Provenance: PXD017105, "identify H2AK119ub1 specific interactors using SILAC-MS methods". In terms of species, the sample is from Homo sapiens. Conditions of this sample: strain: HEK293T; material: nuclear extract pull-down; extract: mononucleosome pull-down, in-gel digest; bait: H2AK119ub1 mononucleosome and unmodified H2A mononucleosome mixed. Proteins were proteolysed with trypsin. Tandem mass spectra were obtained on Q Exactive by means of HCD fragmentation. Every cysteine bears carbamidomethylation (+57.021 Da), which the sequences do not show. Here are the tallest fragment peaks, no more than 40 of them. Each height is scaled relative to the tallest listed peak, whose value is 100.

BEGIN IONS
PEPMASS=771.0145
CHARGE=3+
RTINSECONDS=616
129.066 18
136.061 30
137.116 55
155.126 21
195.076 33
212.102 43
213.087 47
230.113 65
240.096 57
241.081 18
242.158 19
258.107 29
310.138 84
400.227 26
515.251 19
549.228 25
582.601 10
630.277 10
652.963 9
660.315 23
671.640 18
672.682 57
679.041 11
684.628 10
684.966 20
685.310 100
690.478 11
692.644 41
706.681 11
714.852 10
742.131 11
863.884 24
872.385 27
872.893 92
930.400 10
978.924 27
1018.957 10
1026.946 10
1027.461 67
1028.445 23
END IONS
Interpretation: QEPPDPEEDK(+8.01)EENK(+8.01)DDSASK(+8.01) (90%)
PTMs: a heavy SILAC label on K10, a heavy SILAC label on K14 and a heavy SILAC label on K20
Formula: C74[13C]18H143N19[15N]6O43
Monoisotopic mass: 2310.0198 Da
Matched intensity: 65%
Cleavages seen: 9 of 19
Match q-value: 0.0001
Source protein: Methyl-CpG-binding domain protein 1 (MBD1, Q9UIS9)
Organism: Homo sapiens
Residues whose order the peaks leave open: Q1-E2, P6-K14, S17-A18
Annotation: 685.310 -> y18(3+), 872.893 -> y15(2+), 310.138 -> PPD internal, 1027.461 -> y18(2+), 230.113 -> a2, 240.096 -> b2-H2O, 137.116 -> y1-H2O, 213.087 -> PD internal, 258.107 -> b2, 978.924 -> y17(2+), 400.227 -> y4, 549.228 -> b5-H2O, 863.884 -> y15-H2O(2+), 155.126 -> y1, 515.251 -> y5, 242.158 -> y2, 241.081 -> b2-NH3, 1018.957 -> y18-NH3(2+), 630.277 -> y6, 930.400 -> y16(2+)